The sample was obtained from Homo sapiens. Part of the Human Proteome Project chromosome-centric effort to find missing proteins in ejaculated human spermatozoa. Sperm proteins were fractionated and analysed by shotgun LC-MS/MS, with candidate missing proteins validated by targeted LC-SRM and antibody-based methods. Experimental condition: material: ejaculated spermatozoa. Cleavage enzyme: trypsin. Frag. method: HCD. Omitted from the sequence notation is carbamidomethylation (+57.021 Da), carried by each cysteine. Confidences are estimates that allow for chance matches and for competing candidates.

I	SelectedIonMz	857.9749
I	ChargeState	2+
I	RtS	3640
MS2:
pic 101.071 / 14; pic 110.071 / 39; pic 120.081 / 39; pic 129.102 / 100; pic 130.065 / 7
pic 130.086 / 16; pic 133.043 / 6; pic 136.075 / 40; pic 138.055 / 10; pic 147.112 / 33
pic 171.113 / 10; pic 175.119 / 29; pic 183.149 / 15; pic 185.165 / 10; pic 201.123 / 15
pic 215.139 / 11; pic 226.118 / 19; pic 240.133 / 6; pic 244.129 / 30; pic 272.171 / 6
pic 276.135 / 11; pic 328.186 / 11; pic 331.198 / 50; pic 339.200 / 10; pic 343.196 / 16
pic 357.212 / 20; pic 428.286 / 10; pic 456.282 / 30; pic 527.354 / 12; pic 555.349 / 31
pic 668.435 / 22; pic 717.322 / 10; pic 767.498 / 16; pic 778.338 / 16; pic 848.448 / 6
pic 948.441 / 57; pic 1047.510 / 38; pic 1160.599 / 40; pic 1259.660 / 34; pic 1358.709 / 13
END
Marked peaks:
- 147.112: y1 +K
- 331.198: y3 +PS
- 778.338: y7
- 948.441: y9 +GI
- 1047.510: y10 +V
- 1160.599: y11 +I
- 1259.660: y12 +V
- 244.129: b2 +KD
- 357.212: b3 +I
- 456.282: b4 +V
- 555.349: b5 +V
- 668.435: b6 +I
- 767.498: b7 +V
- 129.102: y1-H2O
- 130.086: y1-NH3
- 226.118: b2-H2O
- 339.200: b3-H2O
- 428.286: a4
- 527.354: a5
- 171.113: internal GI
- 201.123: internal IS
- 328.186: internal DIV
Sequences that fit:
- KDIVVIVGISNMDPSK	99%
PTMs: none
Calculated monoisotopic mass: 1713.9335 Da
Error: +1.0 ppm
Bond coverage: 9 of 15
From protein: Inactive serine protease 54 (PRSS54, Q6PEW0)
Protein positions: 89-104
Taxon: Homo sapiens
Measured neutral mass: 1713.935 Da